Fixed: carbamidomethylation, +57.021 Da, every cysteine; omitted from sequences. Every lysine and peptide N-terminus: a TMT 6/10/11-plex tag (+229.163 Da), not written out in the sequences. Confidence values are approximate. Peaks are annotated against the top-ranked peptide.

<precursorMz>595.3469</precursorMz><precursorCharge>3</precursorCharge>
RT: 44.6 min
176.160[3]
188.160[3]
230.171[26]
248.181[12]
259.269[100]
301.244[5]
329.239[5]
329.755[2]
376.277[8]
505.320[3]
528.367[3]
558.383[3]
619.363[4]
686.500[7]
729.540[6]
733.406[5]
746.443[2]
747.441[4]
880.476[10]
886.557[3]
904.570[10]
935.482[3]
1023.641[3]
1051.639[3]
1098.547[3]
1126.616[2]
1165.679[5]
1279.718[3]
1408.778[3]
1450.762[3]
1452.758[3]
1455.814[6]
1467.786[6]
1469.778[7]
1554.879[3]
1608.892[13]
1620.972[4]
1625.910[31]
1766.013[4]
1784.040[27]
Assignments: y1 +K 376.277 | y2 +E 505.320 | y3 +N 619.363 | y4 +N 733.406 | y5 +F 880.476 | y6 +W(+31.99) 1098.547 | y7 +K 1455.814 | b1 +V 329.239 | b2 +K 686.500 | b3 +W(+31.99) 904.570 | b4 +F 1051.639 | b5 +N 1165.679 | b6 +N 1279.718 | b7 +E 1408.778 | b3-H2O 886.557 | a1 301.244 | a4 1023.641 | precursor 1784.040 | tag ion 230.171
ID: VKW(+31.99)FNNEK
Confidence: 0.90
Elemental formula: C74[13C]12H133N16[15N]3O21 | Precursor mass error: -2.7 ppm | From protein: Cold shock protein CspD (cspD, P51777) | Protein positions: 6-13

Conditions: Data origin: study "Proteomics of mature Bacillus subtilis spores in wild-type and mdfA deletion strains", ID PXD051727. Origin (species): Bacillus subtilis PY79. Conditions of this sample: strain: PY79; material: mature spores; extract: high pH reversed-phase peptide fraction; fraction: 7. Proteins were proteolysed with trypsin. The experiment used Orbitrap Fusion as its mass spectrometer.